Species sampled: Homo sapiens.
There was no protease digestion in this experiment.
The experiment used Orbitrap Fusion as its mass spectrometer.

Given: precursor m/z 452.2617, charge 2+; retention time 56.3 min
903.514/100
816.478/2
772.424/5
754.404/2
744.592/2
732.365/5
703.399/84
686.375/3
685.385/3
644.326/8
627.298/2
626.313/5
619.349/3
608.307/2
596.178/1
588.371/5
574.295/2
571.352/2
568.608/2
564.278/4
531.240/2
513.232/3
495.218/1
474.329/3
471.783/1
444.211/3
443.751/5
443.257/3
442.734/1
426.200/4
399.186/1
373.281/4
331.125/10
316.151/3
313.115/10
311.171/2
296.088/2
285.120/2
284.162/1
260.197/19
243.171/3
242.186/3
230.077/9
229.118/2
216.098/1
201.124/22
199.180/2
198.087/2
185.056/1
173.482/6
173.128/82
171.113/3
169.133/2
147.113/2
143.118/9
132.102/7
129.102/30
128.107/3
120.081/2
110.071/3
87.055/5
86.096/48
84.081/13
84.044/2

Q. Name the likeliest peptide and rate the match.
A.
  SLDNTIKL (0.99)

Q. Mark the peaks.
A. 903.514 is prec, 703.399 is y6, 173.128 is a2, 86.096 is imm L/I, 201.124 is b2, 260.197 is y2, 84.081 is imm K-NH3, 331.125 is internal DNT, 313.115 is internal DNT-H2O, 230.077 is internal DN, 644.326 is b6, 132.102 is y1, 87.055 is imm N, 626.313 is b6-H2O, 443.751 is prec-NH3++, 772.424 is b7, 588.371 is y5, 373.281 is y3, 686.375 is y6-NH3, 685.385 is y6-H2O, 316.151 is b3, 513.232 is b5-H2O, 443.257 is prec-H2O++, 243.171 is y2-NH3, 474.329 is y4, 444.211 is internal LDNT, 242.186 is y2-H2O, 627.298 is b6-NH3, 531.240 is b5, 229.118 is internal LD, 816.478 is y7, 198.087 is internal NT-H2O, 754.404 is b7-H2O, 216.098 is internal NT

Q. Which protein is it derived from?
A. E3 ubiquitin-protein ligase RFWD3 (RFWD3, Q6PCD5), residues 517 to 524.

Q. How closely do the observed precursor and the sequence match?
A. Error in ppm: +1.7 (calculated m/z 452.2609).

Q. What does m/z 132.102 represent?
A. At m/z 132.102: y1, corresponding to the last residue (L), charge 1+.